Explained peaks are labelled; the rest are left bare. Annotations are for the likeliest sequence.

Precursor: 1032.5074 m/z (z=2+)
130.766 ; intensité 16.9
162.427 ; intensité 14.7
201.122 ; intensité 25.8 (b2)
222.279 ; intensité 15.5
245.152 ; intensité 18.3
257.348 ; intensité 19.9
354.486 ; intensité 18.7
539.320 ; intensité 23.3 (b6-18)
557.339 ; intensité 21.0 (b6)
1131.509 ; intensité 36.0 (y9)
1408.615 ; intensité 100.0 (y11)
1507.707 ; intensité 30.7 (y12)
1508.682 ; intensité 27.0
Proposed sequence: TVVSGLVNYVPEEEMQNR
Match probability: 0.60
Other contenders: none of these (prob. 0.40)
Neutral mass: 2063.000 Da

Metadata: Organisms in this study: Spodoptera frugiperda and Trichoplusia ni. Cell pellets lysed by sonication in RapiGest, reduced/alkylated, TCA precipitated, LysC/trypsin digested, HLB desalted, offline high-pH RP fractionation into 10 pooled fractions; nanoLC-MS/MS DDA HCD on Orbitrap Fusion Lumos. Enzymatic digestion was performed using trypsin. Processing: isotope clusters collapsed and converted to charge 1; other peaks left as measured.